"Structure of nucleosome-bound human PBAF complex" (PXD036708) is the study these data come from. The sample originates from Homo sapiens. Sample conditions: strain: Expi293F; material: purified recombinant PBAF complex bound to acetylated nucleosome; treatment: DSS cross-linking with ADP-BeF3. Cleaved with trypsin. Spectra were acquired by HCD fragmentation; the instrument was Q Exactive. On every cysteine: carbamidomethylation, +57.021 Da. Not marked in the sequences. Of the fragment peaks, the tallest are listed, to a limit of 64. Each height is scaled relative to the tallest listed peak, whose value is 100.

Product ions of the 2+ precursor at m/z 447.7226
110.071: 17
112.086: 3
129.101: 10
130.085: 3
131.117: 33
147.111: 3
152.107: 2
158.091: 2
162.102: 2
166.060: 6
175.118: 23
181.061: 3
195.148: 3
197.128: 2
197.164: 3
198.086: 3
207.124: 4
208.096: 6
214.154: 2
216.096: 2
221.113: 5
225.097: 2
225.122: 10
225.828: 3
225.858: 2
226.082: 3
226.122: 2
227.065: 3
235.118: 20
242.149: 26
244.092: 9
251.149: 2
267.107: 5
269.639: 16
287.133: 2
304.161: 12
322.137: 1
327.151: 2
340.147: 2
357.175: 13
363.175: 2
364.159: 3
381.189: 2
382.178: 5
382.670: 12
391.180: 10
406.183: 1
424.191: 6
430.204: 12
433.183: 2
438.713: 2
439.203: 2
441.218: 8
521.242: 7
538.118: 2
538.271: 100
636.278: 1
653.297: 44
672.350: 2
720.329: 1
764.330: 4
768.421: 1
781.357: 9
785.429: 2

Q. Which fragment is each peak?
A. 110.071 = imm H, 112.086 = imm R-NH3, 158.091 = y_1-NH3, 175.118 = y_1, 207.124 = internal-PH-CO, 214.154 = a_2, 216.096 = internal-QD-CO, 225.122 = b_2-NH3, 235.118 = internal-PH, 242.149 = b_2, 244.092 = internal-QD, 267.107 = internal-HE, 269.639 = y_4(2+), 287.133 = y_2-NH3, 304.161 = y_2, 327.151 = y_5(2+), 340.147 = b_3-NH3, 357.175 = b_3, 364.159 = internal-PHE, 382.178 = y_6-H2O(2+), 382.670 = y_6-NH3(2+), 391.180 = y_6(2+), 424.191 = y_3-NH3, 438.713 = precursor-H2O(2+), 441.218 = y_3, 521.242 = y_4-NH3, 538.271 = y_4, 653.297 = y_5, 720.329 = b_6, 764.330 = y_6-NH3, 781.357 = y_6

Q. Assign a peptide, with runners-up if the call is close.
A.
#1 LQDPHER: 99%